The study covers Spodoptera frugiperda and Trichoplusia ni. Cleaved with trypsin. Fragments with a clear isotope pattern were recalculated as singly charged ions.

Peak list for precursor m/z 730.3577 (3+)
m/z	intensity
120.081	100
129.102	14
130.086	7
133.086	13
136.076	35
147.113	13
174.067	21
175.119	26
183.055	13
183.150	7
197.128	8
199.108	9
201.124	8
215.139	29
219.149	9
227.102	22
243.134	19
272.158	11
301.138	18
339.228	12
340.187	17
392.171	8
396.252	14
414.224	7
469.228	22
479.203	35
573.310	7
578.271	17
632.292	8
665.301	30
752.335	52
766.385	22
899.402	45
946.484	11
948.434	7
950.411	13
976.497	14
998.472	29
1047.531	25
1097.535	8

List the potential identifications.
ELAPELEYFVVFSSVSC[Carbamidomethyl]GR
Conf.: near certain

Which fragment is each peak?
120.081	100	imm(F)
129.102	14	unknown
130.086	7	unknown
133.086	13	unknown
136.076	35	imm(Y)
147.113	13	unknown
174.067	21	unknown
175.119	26	y1
183.055	13	unknown
183.150	7	unknown
197.128	8	unknown
199.108	9	internal PE-CO
201.124	8	unknown
215.139	29	a2
219.149	9	unknown
227.102	22	internal PE
243.134	19	b2
272.158	11	unknown
301.138	18	unknown
339.228	12	unknown
340.187	17	internal PEL
392.171	8	y3
396.252	14	unknown
414.224	7	unknown
469.228	22	internal PELE
479.203	35	y4
573.310	7	unknown
578.271	17	y5
632.292	8	internal PELEY
665.301	30	y6
752.335	52	y7
766.385	22	unknown
899.402	45	y8
946.484	11	unknown
948.434	7	unknown
950.411	13	unknown
976.497	14	unknown
998.472	29	y9
1047.531	25	unknown
1097.535	8	y10

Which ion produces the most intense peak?
The peak at m/z 120.081 comes from imm(F), that is, the immonium ion of phenylalanine.

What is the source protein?
Fatty acid synthase (SFRICE_016610, A0A2H1WN88, Spodoptera frugiperda), residues 1966 to 1984; number of other genes with the same peptide: 1.

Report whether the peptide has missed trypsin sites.
Zero missed sites.